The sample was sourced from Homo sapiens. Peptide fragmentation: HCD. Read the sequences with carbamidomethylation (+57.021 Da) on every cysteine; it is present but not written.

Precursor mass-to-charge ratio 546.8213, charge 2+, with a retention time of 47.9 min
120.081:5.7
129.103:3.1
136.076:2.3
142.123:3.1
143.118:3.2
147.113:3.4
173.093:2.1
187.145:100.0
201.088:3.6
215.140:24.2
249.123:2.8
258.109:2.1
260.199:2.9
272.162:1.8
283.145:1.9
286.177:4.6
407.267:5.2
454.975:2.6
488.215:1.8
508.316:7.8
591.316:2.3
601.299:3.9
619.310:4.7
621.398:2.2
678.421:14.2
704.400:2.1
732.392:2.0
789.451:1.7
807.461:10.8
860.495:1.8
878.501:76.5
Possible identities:
1. TIAEGITFIK [99%]
Modified residues: none
Chemical formula: C51H85N11O15
Theoretical neutral mass: 1091.6227 Da
Share of listed intensity explained: 90%
Backbone bonds with an ion: 8 of 9
Source protein: Thioredoxin domain-containing protein 5 (TXNDC5, Q8NBS9)
Position in protein: 335-344
Species: Homo sapiens
Precursor neutral mass: 1091.628 Da
Residues the ladder does not order: T1-I2
Ions assigned: [(120.08, "Imm-F"), (129.10, "y1-H2O"), (147.11, "y1"), (173.09, "int AE-CO"), (187.15, "a2"), (201.09, "int AE"), (215.14, "b2"), (249.12, "int TF"), (258.11, "int AEG"), (260.20, "y2"), (272.16, "int GIT"), (286.18, "b3"), (407.27, "y3"), (508.32, "y4"), (621.40, "y5"), (678.42, "y6"), (789.45, "y7-H2O"), (807.46, "y7"), (860.50, "y8-H2O"), (878.50, "y8")]